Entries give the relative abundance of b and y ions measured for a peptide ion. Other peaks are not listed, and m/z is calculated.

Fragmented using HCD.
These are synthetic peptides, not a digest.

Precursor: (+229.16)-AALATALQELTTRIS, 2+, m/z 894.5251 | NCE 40
219.134;3 <y2>
301.207;82 <b1>
372.244;100 <b2>
375.235;7 <y3>
476.283;8 <y4>
485.328;57 <b3>
556.366;36 <b4>
577.330;7 <y5>
657.413;26 <b5>
690.414;17 <y6>
728.450;40 <b6>
785.462;12 <b13^2+>
819.457;4 <y7>
841.534;21 <b7>
842.004;2 <b14^2+>
947.516;5 <y8>
969.593;8 <b8>
1060.600;6 <y9>
1098.636;9 <b9>
1131.637;7 <y10>
1211.720;2 <b10>
1232.684;9 <y11>
1303.722;10 <y12>
1416.806;4 <y13>
1487.843;4 <y14>

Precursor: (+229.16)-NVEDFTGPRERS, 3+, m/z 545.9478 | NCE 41
262.151;8 <y2>
322.677;2 <y5^2+>
344.213;24 <b1>
351.188;3 <y6^2+>
391.194;5 <y3>
401.712;2 <y7^2+>
443.282;31 <b2>
475.246;33 <y8^2+>
532.760;4 <y9^2+>
572.324;25 <b3>
623.325;2 <b9^2+>
646.815;3 <y11^2+>
687.351;100 <b4>
701.369;2 <y6>
802.417;3 <y7>
834.419;8 <b5>
935.467;2 <b6>
1193.555;1 <y10>

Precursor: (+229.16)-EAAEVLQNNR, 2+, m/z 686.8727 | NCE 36
175.119;29 <y1>
289.162;6 <y2>
359.213;40 <b1>
403.205;6 <y3>
430.250;20 <b2>
501.287;24 <b3>
531.263;9 <y4>
630.330;100 <b4>
644.347;14 <y5>
729.398;89 <b5>
743.416;31 <y6>
842.482;47 <b6>
872.458;14 <y7>
943.496;23 <y8>
970.541;17 <b7>
1014.533;53 <y9>
1084.584;6 <b8>

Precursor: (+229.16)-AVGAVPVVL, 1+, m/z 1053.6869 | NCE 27
301.207;3 <b1>
400.276;6 <b2>
427.292;5 <y4>
457.297;3 <b3>
526.360;1 <y5>
528.334;24 <b4>
627.403;100 <b5>
724.456;1 <b6>
823.524;10 <b7>
922.592;12 <b8>

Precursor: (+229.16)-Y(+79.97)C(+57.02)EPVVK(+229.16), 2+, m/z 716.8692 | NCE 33
376.276;100 <y1>
473.200;35 <b1>
475.344;41 <y2>
574.413;6 <y3>
633.231;13 <b2>
671.465;82 <y4>
762.273;59 <b3>
800.508;5 <y5>
859.326;6 <b4>
958.394;31 <b5>
1057.463;31 <b6>

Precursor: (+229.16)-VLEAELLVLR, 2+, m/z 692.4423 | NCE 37
175.119;90 <y1>
288.203;11 <y2>
329.239;74 <b1>
387.271;8 <y3>
442.323;28 <b2>
500.355;6 <y4>
571.365;37 <b3>
613.440;41 <y5>
642.402;22 <b4>
742.482;10 <y6>
771.445;100 <b5>
813.519;43 <y7>
884.529;97 <b6>
942.562;35 <y8>
997.613;63 <b7>
1055.646;86 <y9>
1096.682;26 <b8>

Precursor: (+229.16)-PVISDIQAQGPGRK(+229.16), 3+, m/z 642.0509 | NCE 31
372.240;7 <y5^2+>
376.276;24 <y1>
426.291;14 <b2>
436.269;3 <y6^2+>
471.788;3 <y7^2+>
535.817;3 <y8^2+>
539.375;14 <b3>
592.359;100 <y9^2+>
626.407;3 <b4>
649.873;10 <y10^2+>
686.451;7 <y4>
693.389;28 <y11^2+>
741.434;66 <b5>
743.473;10 <y5>
749.931;28 <y12^2+>
774.938;10 <b13^2+>
799.465;17 <y13^2+>
854.518;17 <b6>
871.531;3 <y6>
942.568;3 <y7>
982.577;10 <b7>
1053.614;10 <b8>
1070.627;7 <y8>
1238.694;3 <b10>
1385.770;7 <y11>

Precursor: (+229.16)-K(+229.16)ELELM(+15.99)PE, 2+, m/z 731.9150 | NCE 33
148.060;1 <y1>
245.113;100 <y2>
392.149;7 <y3>
479.802;52 <b4^2+>
536.344;87 <b5^2+>
587.428;4 <b1>
609.862;91 <b6^2+>
658.388;1 <b7^2+>
716.471;4 <b2>
829.555;3 <b3>
958.597;13 <b4>
1071.681;15 <b5>
1218.717;9 <b6>

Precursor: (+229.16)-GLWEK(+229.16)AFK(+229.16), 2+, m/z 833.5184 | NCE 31
287.192;26 <b1>
376.276;100 <y1>
400.276;64 <b2>
476.323;50 <y4^2+>
523.344;46 <y2>
536.831;9 <b5^2+>
540.845;6 <y5^2+>
572.350;23 <b6^2+>
586.355;41 <b3>
594.381;51 <y3>
633.884;40 <y6^2+>
645.884;33 <b7^2+>
690.426;21 <y7^2+>
715.398;63 <b4>
951.639;73 <y4>
1072.656;54 <b5>
1080.682;44 <y5>
1143.693;44 <b6>
1266.761;52 <y6>
1290.761;46 <b7>
1379.845;12 <y7>